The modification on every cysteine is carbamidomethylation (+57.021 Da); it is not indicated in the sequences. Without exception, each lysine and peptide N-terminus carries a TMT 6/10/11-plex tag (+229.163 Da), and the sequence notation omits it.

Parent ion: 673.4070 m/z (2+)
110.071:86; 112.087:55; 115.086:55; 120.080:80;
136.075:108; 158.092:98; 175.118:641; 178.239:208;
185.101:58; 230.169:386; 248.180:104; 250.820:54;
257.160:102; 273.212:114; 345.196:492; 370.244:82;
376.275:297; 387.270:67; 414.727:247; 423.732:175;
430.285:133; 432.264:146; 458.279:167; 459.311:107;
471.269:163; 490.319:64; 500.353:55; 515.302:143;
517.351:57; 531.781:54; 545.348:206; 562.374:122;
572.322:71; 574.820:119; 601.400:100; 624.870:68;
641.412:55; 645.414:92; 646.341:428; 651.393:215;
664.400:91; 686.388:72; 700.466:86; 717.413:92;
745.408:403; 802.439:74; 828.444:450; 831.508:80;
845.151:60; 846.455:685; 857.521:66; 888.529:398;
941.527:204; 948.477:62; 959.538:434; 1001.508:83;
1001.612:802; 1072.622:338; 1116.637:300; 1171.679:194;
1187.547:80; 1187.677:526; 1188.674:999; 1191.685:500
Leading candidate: DLGMVTILVR
Conf.: very strong, 99%
Other contenders: none close
Molecular formula: C57[13C]4H109N14[15N]O16S
Calculated mass: 1344.8002 Da
Precursor mass error: -0.6 ppm
Backbone bonds with an ion: 9 of 9
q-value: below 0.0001
Species: Felis catus
Neutral mass: 1344.799 Da
Order not fixed by the main ion series: none
Ion assignments: 112.087 [Imm-R-NH3], 158.092 [y1-NH3], 175.118 [y1], 230.169 [cleaved tag], 257.160 [y2-NH3], 345.196 [b1], 370.244 [y3-NH3], 387.270 [y3], 430.285 [a2], 458.279 [b2], 500.353 [y4], 515.302 [b3], 601.400 [y5], 646.341 [b4], 664.400 [prec-H2O 2+], 700.466 [y6], 717.413 [a5], 745.408 [b5], 828.444 [b6-H2O], 831.508 [y7], 846.455 [b6], 888.529 [y8], 941.527 [b7-H2O], 959.538 [b7], 1001.612 [y9], 1072.622 [b8]

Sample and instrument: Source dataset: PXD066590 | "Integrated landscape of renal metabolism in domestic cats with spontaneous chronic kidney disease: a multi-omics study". Organism: Felis catus. The sample: material: kidney cortex. enzyme=trypsin. Instrument | Orbitrap Fusion Lumos.